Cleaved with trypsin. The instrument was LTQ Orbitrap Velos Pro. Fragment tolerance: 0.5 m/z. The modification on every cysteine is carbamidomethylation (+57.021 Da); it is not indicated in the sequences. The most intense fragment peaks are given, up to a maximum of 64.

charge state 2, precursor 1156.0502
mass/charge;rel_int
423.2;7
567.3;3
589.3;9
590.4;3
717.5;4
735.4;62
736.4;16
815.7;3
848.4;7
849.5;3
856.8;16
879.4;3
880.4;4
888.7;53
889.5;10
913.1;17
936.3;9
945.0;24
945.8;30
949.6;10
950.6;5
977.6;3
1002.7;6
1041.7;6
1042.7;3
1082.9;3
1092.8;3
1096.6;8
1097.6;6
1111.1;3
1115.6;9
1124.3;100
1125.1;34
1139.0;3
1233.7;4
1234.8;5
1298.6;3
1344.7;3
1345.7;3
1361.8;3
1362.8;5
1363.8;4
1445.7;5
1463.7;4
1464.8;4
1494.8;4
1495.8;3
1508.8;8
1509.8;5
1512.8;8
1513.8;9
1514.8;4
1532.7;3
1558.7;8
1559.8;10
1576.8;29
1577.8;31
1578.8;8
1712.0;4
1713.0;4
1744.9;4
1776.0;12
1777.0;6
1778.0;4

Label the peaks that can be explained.
y5 at 567.3, y7 +PA at 735.4, y8 +I at 848.4, y9 +T at 949.6, y10 +F at 1096.6, y11 +H at 1233.7, y12 +Q at 1361.8, y13 +M[Oxidation] at 1508.8, y16 +PGI at 1776.0, y16++ at 888.7, y17++ +L at 945.0, y18++ +D at 1002.7, b3 +FCD at 423.2, b12 at 1463.7, b13 +I at 1576.8, b15 +PA at 1744.9, y17-H2O++ at 936.3, b11-NH3 at 1345.7, b12-H2O at 1445.7, b13-H2O at 1558.7, b13-NH3 at 1559.8, y7 M+1 at 736.4, y8 M+1 at 849.5, y9 M+1 at 950.6, y10 M+1 at 1097.6, b12 M+1 at 1464.8, y13 M+1 at 1509.8, b13 M+1 at 1577.8, y16 M+1 at 1777.0

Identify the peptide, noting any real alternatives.
FCDLPGIM[Oxidation]QHFTIPASAFDK (0.99)